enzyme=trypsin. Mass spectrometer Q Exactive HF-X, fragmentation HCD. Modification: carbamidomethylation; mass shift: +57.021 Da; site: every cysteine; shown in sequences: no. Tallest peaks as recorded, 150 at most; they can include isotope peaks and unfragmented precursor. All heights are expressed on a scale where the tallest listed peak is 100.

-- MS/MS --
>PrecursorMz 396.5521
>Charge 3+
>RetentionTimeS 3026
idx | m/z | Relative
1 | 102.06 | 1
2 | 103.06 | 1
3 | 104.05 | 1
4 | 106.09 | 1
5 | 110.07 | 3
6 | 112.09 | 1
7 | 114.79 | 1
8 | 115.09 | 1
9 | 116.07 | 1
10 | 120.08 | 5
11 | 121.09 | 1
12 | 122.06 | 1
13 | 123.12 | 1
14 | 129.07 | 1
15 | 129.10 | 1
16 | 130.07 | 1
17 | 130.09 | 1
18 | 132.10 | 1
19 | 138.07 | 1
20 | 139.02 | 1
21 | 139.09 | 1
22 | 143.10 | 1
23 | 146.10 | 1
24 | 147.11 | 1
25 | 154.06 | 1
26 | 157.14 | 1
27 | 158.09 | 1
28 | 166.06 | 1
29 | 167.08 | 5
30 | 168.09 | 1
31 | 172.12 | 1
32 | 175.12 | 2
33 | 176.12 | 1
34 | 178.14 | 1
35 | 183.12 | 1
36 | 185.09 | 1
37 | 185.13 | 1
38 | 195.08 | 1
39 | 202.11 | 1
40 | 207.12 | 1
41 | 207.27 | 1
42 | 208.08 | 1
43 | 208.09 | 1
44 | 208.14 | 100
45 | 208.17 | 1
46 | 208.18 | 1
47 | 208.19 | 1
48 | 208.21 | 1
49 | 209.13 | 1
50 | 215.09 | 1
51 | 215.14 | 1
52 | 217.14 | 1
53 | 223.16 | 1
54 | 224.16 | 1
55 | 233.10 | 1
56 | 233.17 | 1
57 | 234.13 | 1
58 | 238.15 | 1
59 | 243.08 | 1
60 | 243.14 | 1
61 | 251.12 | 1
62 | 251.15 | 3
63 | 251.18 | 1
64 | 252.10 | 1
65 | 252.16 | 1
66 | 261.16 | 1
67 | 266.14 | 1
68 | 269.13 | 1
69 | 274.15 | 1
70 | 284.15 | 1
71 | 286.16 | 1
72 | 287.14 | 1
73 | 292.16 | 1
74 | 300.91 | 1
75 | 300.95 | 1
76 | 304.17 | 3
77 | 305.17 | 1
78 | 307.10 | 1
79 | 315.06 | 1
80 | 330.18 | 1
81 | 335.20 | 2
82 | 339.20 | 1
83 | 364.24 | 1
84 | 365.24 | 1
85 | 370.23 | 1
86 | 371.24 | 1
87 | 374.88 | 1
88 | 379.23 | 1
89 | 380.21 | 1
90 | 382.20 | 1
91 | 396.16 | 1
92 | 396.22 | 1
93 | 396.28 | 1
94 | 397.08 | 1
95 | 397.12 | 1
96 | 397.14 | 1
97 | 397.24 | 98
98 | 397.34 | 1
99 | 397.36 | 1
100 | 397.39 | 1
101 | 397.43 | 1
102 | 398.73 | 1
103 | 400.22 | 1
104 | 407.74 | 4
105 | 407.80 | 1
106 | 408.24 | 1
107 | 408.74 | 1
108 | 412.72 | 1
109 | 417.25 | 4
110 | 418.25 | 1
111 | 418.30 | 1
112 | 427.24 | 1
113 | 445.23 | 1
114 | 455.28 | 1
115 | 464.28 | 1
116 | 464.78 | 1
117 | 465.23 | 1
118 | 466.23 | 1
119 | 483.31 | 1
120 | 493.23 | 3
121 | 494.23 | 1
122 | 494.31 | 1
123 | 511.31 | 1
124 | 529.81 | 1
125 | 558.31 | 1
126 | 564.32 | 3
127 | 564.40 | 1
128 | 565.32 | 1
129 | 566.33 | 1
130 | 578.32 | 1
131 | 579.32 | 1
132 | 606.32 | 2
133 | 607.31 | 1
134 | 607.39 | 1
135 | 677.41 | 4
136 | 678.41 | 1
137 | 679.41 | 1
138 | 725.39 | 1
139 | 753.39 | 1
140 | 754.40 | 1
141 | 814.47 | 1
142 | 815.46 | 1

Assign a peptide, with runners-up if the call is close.
EMIHLFIER
Confidence: 99%

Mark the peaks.
120.08 -> immonium F, 407.74 -> y6++, 417.25 -> y3, 677.41 -> y5, 304.17 -> y2, 110.07 -> immonium H, 564.32 -> y4, 493.23 -> b4-H2O, 175.12 -> y1, 606.32 -> b5-H2O, 408.24 -> y6++ isotope, 678.41 -> y5 isotope, 464.28 -> y7++, 565.32 -> y4 isotope, 364.24 -> int. IHL, 418.25 -> y3 isotope, 494.23 -> b4-H2O isotope, 287.14 -> y2-NH3, 814.47 -> y6, 753.39 -> b6-H2O, 233.10 -> a2, 104.05 -> immonium M, 102.06 -> a1, 286.16 -> y2-H2O, 305.17 -> y2 isotope, 464.78 -> y7++ isotope, 121.09 -> immonium F isotope, 382.20 -> int. MIH, 408.74 -> y6++ 2nd isotope, 243.08 -> b2-H2O, 158.09 -> y1-NH3, 400.22 -> y3-NH3, 679.41 -> y5 2nd isotope, 209.13 -> y3++, 566.33 -> y4 2nd isotope, 112.09 -> immonium R-NH3, 398.73 -> y6-H2O++, 754.40 -> b6-H2O isotope, 511.31 -> int. IHLF, 455.28 -> y7-H2O++, 176.12 -> y1 isotope, 274.15 -> y4-NH3++, 529.81 -> y8++

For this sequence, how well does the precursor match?
Calculated m/z 396.5462 implies an error of +14.8 ppm.

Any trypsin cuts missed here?
Zero missed sites.

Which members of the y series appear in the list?
y1, y2, y3, y4, y5, y6, y7 and y8.